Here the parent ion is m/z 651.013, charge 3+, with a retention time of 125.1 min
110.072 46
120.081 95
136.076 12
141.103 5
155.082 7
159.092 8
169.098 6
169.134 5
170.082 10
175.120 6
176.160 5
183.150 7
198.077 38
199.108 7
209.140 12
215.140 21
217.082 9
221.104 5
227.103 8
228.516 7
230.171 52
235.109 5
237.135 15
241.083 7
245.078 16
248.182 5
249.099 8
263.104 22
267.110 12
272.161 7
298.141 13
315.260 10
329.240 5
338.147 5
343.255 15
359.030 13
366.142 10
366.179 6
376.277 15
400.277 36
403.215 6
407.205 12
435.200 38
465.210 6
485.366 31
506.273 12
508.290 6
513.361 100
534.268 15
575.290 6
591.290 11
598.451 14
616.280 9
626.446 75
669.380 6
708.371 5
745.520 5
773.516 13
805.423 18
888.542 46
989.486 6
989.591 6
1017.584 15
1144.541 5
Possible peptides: {"(tmt)-LGLIFDEEPAEHVGPV": 0.99}
Mods: a TMT 6/10/11-plex tag on the N-terminus; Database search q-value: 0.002; Protein's organism: Saccharomyces cerevisiae; Specificity: one end was not made by the enzyme; Residues whose order the peaks leave open: A10-E11, H12-V13, P15-V16
Ions assigned: b(3) 513.361; Imm-F 120.081; b(4) 626.446; tag ion 230.171; b(6) 888.542; Imm-H 110.072; int(PAEH) 435.200; b(2) 400.277; a(3) 485.366; int(FD) 263.104; y(2) 215.140; y(8) 805.423; int(DE) 245.078; int(PAEHV) 534.268; b(7) 1017.584; b(1) 343.255; int(HV) 237.135; a(4) 598.451; int(EPA) 298.141; b(5) 773.516; int(HV-CO) 209.140; int(EH) 267.110; int(PAEHVG) 591.290; a(1) 315.260; int(DE-CO) 217.082; int(EH-H2O) 249.099; int(EP) 227.103; int(GP) 155.082; y(3) 272.161; int(EP-CO) 199.108; y(5) 508.290; int(EHV) 366.179; int(PA) 169.098; y(8)^2+ 403.215; a(7) 989.591; int(PA-CO) 141.103; int(AEH) 338.147; int(FD-CO) 235.109; y(7) 708.371; a(5) 745.520

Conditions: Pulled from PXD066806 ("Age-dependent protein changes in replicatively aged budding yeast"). The origin of the sample is Saccharomyces cerevisiae. Recorded for this sample: strain: BY4743 (diploid); material: isolated nuclei. Proteolytic enzyme: trypsin. Instrument for these spectra: Q Exactive.